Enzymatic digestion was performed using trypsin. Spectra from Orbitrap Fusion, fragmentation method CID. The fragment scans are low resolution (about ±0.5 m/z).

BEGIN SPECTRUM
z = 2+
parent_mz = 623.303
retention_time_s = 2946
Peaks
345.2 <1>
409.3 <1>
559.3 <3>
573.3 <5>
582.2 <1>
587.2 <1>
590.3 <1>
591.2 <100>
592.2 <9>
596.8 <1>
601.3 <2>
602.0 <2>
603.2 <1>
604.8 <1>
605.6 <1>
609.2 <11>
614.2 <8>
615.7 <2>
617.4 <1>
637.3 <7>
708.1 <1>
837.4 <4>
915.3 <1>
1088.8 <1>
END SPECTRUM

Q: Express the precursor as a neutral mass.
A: The value is 1244.591 Da, the product of (m/z − 1.00728) and 2.

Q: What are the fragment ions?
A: b3-H2O at 591.2, b3-H2O iso1 at 592.2, b3 at 609.2, precursor-H2O²⁺ at 614.2, y5 at 637.3, b5 at 837.4

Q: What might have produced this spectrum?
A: (tmt)-TYDVEM(ox)SR
ID confidence: 95%